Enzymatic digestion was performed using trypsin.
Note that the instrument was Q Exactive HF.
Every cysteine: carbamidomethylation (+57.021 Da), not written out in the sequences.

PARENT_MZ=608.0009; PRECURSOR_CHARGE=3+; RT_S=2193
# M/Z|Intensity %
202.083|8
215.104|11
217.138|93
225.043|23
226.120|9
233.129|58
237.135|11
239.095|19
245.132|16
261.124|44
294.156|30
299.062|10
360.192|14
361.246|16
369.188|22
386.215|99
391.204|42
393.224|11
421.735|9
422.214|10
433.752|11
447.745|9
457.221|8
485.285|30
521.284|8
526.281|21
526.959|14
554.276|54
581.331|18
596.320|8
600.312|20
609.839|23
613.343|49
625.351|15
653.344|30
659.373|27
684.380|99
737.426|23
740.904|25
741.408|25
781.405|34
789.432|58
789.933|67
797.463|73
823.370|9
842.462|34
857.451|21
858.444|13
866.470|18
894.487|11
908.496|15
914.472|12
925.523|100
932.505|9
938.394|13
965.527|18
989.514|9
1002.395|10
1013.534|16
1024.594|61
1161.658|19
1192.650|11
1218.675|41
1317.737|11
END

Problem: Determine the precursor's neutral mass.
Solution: Result 1820.981 Da; calc: (m/z − 1.00728) × 3.

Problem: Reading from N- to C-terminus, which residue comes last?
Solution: Arginine (R).

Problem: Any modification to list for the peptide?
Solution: No.

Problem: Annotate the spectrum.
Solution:
386.215 y3
485.285 y4
613.343 y5
684.380 y6
797.463 y7
925.523 y8
1024.594 y9
1161.658 y10
581.331 y10++
1218.675 y11
609.839 y11++
1317.737 y12
659.373 y12++
740.904 y13++
789.432 y14++
245.132 b2
369.188 y3-NH3
596.320 y5-NH3
908.496 y8-NH3
217.138 a2
233.129 internal PY-CO
237.135 internal HV
261.124 internal PY
294.156 internal VGH
360.192 internal PYV
393.224 internal VGHV
422.214 internal GHVQ
457.221 internal YVGH
554.276 internal PYVGH
653.344 internal PYVGHV
741.408 y13++ M+1
789.933 y14++ M+1

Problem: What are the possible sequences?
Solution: LMPYVGHVQIAQVPNR (99%)

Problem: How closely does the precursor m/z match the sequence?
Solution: Theoretical m/z 607.9979; mass error +4.9 ppm.

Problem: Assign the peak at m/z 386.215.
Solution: The identity of the m/z 386.215 peak is y3: the last 3 residues (PNR), charge 1+.

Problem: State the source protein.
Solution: Putative hydroxypyruvate isomerase (LOC113520364, A0A6J1WYK7), residues 210 to 225.

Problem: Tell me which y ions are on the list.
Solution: y3, y4, y5, y6, y7, y8, y9, y10, y11, y12, y13 and y14.